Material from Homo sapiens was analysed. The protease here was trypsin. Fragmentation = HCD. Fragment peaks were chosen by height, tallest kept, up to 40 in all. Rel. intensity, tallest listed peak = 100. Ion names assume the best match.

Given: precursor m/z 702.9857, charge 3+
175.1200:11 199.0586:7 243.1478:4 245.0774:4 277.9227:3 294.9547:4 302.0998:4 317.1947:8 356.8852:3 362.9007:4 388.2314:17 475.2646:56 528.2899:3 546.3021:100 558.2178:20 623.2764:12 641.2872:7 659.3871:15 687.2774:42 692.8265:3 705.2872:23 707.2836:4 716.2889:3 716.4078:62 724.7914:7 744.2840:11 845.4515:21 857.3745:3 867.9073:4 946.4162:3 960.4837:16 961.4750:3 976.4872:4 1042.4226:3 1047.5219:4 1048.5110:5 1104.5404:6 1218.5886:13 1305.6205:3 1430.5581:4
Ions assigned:
y1 175.1200
internal-NK 243.1478
internal-DE 245.0774
internal-DEG 302.0998
y3 317.1947
y4 388.2314
y5 475.2646
y6-H2O 528.2899
y6 546.3021
y7 659.3871
b6-H2O 687.2774
y16-H2O++ 692.8265
b6 705.2872
y8 716.4078
b15++ 724.7914
y9 845.4515
y19++ 867.9073
b9 946.4162
y10 960.4837
b11-H2O 1042.4226
y11 1047.5219
y12 1104.5404
y14 1218.5886
y15 1305.6205
b15-H2O 1430.5581
Rank 1: EENKGM(ox)PSGGGSDEGLASAAAR [high]
Modifications: oxidation on M6 | Share of listed intensity explained: 83% | Backbone bonds with an ion: 16 of 21 | Taxon: Homo sapiens | Neutral mass: 2105.935 Da